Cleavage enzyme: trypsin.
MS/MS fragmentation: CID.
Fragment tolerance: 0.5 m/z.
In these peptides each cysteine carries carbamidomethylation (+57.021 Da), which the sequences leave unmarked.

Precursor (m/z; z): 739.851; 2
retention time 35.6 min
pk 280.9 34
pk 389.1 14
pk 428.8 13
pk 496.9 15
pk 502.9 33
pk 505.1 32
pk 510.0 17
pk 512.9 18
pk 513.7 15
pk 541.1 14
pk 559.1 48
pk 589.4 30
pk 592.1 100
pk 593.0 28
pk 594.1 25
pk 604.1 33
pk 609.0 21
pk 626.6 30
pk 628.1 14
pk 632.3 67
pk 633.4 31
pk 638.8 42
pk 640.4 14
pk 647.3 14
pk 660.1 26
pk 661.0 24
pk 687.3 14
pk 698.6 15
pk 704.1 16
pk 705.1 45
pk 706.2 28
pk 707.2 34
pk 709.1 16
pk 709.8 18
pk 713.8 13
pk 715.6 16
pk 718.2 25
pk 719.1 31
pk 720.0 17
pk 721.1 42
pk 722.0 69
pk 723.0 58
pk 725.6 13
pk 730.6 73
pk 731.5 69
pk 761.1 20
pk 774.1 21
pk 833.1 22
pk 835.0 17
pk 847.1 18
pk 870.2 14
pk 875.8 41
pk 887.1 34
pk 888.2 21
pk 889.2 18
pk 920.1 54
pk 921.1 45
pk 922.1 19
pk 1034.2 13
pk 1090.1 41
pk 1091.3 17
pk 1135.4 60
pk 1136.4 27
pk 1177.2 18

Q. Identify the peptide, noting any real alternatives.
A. SDVSGLSQISDNEK, probability 99%

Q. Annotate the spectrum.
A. y4 505.1; y5 592.1; y6 705.1; y7 833.1; y8 920.1; y11 1177.2; y11^2 589.4; y12^2 638.8; b4 389.1; b6 559.1; b8 774.1; b9 887.1; b6-H2O 541.1; b7-H2O 628.1; b9-NH3 870.2; prec-H2O^2 730.6; y5 iso1 593.0; b9 iso1 888.2

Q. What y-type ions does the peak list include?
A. y4, y5, y6, y7, y8, y11 and y12.

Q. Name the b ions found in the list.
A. b4, b6, b8 and b9.